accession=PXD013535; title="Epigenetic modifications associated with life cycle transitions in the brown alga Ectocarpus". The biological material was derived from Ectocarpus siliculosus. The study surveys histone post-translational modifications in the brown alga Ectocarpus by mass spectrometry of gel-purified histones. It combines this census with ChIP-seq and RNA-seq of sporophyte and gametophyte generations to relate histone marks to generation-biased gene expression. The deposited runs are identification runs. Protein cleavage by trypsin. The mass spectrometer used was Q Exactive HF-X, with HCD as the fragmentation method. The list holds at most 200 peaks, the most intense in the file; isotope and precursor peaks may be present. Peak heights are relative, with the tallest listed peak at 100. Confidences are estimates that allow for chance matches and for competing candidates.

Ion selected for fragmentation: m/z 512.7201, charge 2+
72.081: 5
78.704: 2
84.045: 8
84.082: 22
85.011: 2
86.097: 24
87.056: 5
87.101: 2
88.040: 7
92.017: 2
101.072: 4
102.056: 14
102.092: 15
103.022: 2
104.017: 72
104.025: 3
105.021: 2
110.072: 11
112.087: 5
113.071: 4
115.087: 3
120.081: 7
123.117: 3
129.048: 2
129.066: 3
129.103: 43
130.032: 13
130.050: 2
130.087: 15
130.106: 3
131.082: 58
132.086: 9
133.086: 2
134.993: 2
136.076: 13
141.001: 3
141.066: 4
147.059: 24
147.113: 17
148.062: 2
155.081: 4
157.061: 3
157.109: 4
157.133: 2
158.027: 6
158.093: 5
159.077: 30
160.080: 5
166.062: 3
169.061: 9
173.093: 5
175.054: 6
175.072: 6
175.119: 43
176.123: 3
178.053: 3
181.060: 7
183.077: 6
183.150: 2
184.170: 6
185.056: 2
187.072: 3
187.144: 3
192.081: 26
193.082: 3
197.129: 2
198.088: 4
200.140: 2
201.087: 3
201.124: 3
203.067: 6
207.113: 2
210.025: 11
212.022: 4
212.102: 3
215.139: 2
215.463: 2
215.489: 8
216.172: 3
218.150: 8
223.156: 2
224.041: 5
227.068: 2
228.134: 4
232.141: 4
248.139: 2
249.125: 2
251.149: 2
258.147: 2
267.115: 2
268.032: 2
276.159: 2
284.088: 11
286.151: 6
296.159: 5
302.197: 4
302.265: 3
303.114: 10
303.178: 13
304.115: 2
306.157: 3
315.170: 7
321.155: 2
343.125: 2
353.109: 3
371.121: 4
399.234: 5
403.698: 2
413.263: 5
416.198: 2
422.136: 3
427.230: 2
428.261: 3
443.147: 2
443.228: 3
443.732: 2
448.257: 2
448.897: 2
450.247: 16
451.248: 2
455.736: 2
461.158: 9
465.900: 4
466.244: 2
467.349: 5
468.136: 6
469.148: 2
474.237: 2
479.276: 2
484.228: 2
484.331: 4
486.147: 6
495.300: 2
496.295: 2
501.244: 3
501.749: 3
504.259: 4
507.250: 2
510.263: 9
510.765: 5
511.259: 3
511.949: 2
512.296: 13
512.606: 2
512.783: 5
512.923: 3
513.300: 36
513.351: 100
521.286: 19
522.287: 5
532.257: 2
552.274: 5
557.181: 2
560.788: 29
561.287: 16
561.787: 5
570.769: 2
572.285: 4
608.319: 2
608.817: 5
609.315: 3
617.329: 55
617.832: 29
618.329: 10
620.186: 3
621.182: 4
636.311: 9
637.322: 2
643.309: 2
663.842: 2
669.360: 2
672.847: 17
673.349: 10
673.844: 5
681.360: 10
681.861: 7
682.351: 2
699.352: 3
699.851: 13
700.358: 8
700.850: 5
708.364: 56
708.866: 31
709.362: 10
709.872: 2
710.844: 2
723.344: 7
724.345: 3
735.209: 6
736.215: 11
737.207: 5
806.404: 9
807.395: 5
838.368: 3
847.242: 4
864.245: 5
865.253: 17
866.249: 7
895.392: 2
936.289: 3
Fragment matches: imm. E-H2O (84.045); imm. D (88.040); imm. Q (101.072); a1 (102.056); imm. R-NH3 (112.087); imm. F (120.081); y1-H2O (157.109); y1-NH3 (158.093); a2 (159.077); a2 iso1 (160.080); b2-H2O (169.061); y1 (175.119); y1 iso1 (176.123); b2 (187.072); b3-H2O (284.088); y2-NH3 (286.151); y2 (303.178); b4-H2O (371.121); y3 (450.247); y3 iso1 (451.248); b5-H2O (486.147); y4-NH3 (504.259); y4 (521.286); y4 iso1 (522.287); b6-H2O (557.181); y5 (636.311); y6 (723.344); y6 iso1 (724.345); y7 (838.368); y8 (895.392)
Likeliest peptide: EGDSDAFQR, 0.99
Modifications: none
Precursor mass error: -0.1 ppm
Explained intensity: 16%
Bonds covered: 8 of 8
From protein: CSN8/PSMD8/EIF3K domain-containing protein (Esi_0074_0060, D8LSK6)
Species: Ectocarpus siliculosus
Observed mass: 1023.426 Da